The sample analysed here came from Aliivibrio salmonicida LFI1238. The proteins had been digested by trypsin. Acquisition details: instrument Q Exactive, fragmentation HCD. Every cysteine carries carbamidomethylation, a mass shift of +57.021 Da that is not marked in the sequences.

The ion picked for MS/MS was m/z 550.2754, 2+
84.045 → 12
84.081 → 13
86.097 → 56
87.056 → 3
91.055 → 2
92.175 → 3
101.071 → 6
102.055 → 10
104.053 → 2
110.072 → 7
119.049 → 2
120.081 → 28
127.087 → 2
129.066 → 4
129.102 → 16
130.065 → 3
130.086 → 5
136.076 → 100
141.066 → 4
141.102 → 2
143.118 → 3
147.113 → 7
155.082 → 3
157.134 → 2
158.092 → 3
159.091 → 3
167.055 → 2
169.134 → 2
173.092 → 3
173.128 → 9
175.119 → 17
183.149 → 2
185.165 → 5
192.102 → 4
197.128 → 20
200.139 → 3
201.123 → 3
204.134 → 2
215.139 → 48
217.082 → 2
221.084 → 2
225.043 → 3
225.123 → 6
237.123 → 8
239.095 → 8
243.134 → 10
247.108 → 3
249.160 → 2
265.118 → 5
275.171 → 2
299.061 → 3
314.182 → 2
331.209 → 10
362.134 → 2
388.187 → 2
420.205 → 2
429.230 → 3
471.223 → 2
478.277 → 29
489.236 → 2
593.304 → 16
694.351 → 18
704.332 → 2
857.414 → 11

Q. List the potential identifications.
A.
1) ELYTDFGVR | almost certain

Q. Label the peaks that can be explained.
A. {"84.045": "immonium E-H2O", "86.097": "immonium L/I", "102.055": "a_1", "120.081": "immonium F", "136.076": "immonium Y", "158.092": "y_1-NH3", "175.119": "y_1", "215.139": "a_2", "217.082": "internal TD", "225.123": "b_2-H2O", "237.123": "internal YT-CO", "243.134": "b_2", "247.108": "internal YT-H2O", "265.118": "internal YT", "314.182": "y_3-NH3", "331.209": "y_3", "388.187": "b_3-H2O", "420.205": "y_7-H2O²⁺", "478.277": "y_4", "489.236": "b_4-H2O", "593.304": "y_5", "694.351": "y_6", "857.414": "y_7"}